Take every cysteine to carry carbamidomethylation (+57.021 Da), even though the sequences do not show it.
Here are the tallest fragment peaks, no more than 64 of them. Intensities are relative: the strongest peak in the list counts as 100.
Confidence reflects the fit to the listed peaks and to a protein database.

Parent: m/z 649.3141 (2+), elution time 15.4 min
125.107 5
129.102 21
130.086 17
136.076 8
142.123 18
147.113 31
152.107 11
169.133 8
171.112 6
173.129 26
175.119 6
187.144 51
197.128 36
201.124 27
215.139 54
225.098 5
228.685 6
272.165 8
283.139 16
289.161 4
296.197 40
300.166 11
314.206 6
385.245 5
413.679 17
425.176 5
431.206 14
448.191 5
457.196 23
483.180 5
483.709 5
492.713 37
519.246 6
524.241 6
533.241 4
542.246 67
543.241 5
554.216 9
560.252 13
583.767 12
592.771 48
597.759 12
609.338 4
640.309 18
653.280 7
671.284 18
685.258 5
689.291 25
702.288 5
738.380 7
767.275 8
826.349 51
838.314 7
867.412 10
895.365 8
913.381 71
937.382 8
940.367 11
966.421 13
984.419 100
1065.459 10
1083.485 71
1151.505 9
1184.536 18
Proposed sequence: LTVASHEEM[Oxidation]HK (favoured, 80%); alternatively LTVASHEEMH[Oxidation]K (outside chance, 20%)
These differ only in where the modification sits.
Matched peaks for the leading candidate: 147.11 -> y(1), 431.21 -> y(3), 560.25 -> y(4), 689.29 -> y(5), 826.35 -> y(6), 413.68 -> y(6)++, 913.38 -> y(7), 457.20 -> y(7)++, 984.42 -> y(8), 492.71 -> y(8)++, 1083.49 -> y(9), 542.25 -> y(9)++, 1184.54 -> y(10), 592.77 -> y(10)++, 215.14 -> b(2), 314.21 -> b(3), 385.25 -> b(4), 609.34 -> b(6), 738.38 -> b(7), 867.41 -> b(8), 1151.51 -> b(10), 129.10 -> y(1)-H2O, 130.09 -> y(1)-NH3, 671.28 -> y(5)-H2O, 895.37 -> y(7)-H2O, 448.19 -> y(7)-H2O++, 483.71 -> y(8)-H2O++, 533.24 -> y(9)-H2O++, 583.77 -> y(10)-H2O++, 197.13 -> b(2)-H2O, 296.20 -> b(3)-H2O, 187.14 -> a(2), 640.31 -> precursor-H2O++, 171.11 -> int(VA), 173.13 -> int(TV-CO), 201.12 -> int(TV), 225.10 -> int(SH), 425.18 -> int(ASHE), 483.18 -> int(SHEE)

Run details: enzyme=trypsin. Spectra were acquired by HCD fragmentation; the instrument was Q Exactive HF.